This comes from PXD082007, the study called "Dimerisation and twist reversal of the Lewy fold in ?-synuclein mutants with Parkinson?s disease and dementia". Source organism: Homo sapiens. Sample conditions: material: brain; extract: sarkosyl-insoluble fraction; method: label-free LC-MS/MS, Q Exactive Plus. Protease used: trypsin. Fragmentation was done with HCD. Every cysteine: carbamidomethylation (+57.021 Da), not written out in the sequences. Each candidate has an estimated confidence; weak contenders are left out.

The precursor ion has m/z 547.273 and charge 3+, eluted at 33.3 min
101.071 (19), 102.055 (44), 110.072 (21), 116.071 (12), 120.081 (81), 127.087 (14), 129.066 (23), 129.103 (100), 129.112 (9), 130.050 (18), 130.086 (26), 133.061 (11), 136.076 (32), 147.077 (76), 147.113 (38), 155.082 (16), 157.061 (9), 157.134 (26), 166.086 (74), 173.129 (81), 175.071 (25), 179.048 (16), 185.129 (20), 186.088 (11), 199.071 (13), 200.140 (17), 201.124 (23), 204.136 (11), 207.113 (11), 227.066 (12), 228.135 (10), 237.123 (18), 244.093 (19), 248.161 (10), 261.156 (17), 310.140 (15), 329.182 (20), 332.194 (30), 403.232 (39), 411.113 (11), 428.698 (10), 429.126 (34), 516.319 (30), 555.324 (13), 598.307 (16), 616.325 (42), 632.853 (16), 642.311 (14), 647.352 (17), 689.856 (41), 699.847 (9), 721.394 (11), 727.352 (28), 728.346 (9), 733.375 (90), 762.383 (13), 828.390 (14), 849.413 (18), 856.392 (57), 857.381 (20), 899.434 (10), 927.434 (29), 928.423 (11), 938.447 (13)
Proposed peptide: SSSFSRSGPGSQLNTK (0.90)
Elemental formula: C67H110N22O26
Bond coverage: 5 of 15
Protein's organism: Homo sapiens
Residues the ladder does not order: S5-N14
Marked peaks:
129.103	y1-H2O
733.375	y14^2
120.081	Imm-F
147.077	a2
616.325	y12^2
689.856	y13^2
147.113	y1
130.086	y1-NH3
175.071	b2
329.182	internal SQL
101.071	Imm-Q
244.093	b3-H2O
116.071	y2-NH3^2
248.161	y2
157.061	b2-H2O
Apparently also in the isolation window: EDSDMLAAGGK, charge 2, m/z 547.25; its peaks: y2 204.136, y3 261.156, y4 332.194, y5 403.232, y7 647.352, y8 762.383, y9 849.413